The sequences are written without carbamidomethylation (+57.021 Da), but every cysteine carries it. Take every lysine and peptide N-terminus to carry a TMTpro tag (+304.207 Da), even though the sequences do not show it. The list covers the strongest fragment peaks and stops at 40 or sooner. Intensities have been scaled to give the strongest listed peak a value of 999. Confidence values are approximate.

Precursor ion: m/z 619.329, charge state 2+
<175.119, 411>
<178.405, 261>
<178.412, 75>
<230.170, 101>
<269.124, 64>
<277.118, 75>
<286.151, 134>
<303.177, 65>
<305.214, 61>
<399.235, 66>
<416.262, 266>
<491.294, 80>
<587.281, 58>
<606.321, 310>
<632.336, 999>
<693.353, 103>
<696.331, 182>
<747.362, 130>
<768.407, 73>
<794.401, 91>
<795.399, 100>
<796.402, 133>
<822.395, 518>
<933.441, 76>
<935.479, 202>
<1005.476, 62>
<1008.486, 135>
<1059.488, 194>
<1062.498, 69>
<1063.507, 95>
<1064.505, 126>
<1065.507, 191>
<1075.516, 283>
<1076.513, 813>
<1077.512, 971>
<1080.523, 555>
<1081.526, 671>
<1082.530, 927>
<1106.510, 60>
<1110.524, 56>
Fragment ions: y1 +R at 175.12, y2 +Q at 303.18, y3 +L at 416.26, y5 +SE at 632.34, y6 +D at 747.36, b1 +W at 491.29, b2 +D at 606.32, b3 +S at 693.35, b4 +E at 822.40, b5 +L at 935.48, y2-NH3 at 286.15, y3-NH3 at 399.24, a4 at 794.40, tag ion at 305.21
Match: WDSELQR [99%]
Modifications: only the fixed ones
Molecular formula: C48[13C]7H85N13[15N]2O17
Theoretical neutral mass: 1236.6423 Da
Bonds covered: 6 of 6
Protein match: GPI-anchor transamidase component PIGT (PIGT, Q969N2)
Protein positions: 54-60
Precursor neutral mass: 1236.643 Da
Order not fixed by the main ion series: none

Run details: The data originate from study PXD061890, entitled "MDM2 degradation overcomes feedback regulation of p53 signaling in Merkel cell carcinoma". Sample: Homo sapiens. The proteins had been digested by trypsin. The measurements used Orbitrap Fusion Lumos as the mass spectrometer and HCD for fragmentation.